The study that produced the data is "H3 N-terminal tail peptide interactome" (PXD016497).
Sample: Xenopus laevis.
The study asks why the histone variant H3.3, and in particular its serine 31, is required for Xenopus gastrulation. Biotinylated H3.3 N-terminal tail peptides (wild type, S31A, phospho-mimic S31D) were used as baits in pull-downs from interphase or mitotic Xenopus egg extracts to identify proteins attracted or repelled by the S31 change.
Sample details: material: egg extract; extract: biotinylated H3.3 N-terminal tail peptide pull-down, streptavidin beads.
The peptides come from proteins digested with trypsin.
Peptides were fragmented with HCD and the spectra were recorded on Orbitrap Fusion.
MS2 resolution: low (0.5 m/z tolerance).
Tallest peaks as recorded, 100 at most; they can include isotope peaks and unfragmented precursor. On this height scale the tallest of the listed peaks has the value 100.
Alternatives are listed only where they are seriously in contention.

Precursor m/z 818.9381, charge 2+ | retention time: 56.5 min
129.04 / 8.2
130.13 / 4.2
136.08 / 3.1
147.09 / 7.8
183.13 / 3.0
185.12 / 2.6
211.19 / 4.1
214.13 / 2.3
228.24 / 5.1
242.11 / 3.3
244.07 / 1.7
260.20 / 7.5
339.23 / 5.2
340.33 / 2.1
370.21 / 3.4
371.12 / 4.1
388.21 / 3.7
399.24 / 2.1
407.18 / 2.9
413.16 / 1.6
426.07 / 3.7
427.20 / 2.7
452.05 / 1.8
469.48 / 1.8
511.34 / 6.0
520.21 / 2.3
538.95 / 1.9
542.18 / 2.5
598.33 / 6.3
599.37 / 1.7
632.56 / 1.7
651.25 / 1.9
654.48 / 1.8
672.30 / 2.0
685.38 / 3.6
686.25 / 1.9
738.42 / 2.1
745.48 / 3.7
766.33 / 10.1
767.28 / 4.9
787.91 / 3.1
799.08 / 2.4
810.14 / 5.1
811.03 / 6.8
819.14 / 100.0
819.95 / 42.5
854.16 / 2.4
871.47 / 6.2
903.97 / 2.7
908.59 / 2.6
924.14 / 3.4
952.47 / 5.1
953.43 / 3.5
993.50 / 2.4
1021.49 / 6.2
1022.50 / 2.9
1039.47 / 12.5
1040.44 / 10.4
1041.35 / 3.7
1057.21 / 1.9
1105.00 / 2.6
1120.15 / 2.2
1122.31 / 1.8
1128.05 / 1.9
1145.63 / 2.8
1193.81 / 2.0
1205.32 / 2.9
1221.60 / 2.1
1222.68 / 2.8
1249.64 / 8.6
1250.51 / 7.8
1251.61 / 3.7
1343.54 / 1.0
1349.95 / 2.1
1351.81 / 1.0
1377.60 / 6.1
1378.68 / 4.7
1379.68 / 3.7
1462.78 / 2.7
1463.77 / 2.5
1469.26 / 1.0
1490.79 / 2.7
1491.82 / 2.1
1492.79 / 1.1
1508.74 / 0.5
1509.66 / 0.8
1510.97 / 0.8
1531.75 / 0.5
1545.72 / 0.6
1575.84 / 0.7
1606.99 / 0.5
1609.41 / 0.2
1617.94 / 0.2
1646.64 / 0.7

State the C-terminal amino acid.
It is lysine (K).

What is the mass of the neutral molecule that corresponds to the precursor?
1635.862 Da, i.e. (m/z − 1.00728) × 2.

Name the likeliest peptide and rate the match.
#1 RSYPFDSVSPLQLK [99%]

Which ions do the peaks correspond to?
y1-H2O or a1 129.04, imm. Y 136.08, y1 147.09, b2 244.07, y2 260.20, y3-H2O 370.21, y3 388.21, b3 407.18, b9 2+ 520.21, y5 598.33, y5 isotope 599.37, b5 651.25, y6 685.38, y6 isotope 686.25, a6 738.42, b6 766.33, b6 isotope 767.28, p-H2O 2+ 810.14, y8 871.47, b8 952.47, b8 isotope 953.43, b9-H2O 1021.49, b9 1039.47, b9 isotope 1040.44, a11 1221.60, b11 1249.64, b11 isotope 1250.51, b12 1377.60, b12 isotope 1378.68, b13 1490.79, b13 isotope 1491.82

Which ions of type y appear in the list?
y1, y2, y3, y5, y6 and y8.

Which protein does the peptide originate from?
Apoptosis regulatory protein Siva (XELAEV_18039747mg, A0A974H8M9), residues 4 to 17 (not unique: other genes encoding it, 1).

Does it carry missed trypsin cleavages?
Missed after R1; count 1.

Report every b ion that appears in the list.
b2, b3, b5, b6, b8, b9, b11, b12 and b13.